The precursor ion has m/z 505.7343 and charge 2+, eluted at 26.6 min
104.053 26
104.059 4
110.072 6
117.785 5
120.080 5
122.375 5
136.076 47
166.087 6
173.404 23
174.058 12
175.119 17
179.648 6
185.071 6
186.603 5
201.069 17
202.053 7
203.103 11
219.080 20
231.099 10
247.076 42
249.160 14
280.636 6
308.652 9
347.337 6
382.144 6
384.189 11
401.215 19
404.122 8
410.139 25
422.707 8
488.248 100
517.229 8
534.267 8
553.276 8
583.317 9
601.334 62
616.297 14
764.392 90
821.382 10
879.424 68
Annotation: imm(M) at 104.053 | imm(Y) at 136.076 | y1 at 175.119 | a2 at 219.080 | b2 at 247.076 | a3 at 382.144 | y3-17 at 384.189 | y3 at 401.215 | b3 at 410.139 | y4 at 488.248 | y5-18 at 583.317 | y5 at 601.334 | y6 at 764.392 | y7 at 879.424
Sequences that fit:
#1 MDYLSPER: 0.99
Modified residues: none | Molecular formula: C43H67N11O15S | Calculated mass: 1009.4539 Da | Intensity explained: 71% | Bonds covered: 6 of 7 | Taxon: Ferrimicrobium acidiphilum | Measured neutral mass: 1009.454 Da

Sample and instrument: The sample is from Ferrimicrobium acidiphilum DSM 19497. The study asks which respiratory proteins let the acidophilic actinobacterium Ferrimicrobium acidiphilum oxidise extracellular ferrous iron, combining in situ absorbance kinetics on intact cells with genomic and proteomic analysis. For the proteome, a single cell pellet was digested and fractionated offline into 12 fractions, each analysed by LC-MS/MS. Conditions of this sample: strain: DSM 19497; material: cells. The proteins were cleaved with trypsin. The instrument was Orbitrap Fusion, and the fragmentation method was HCD.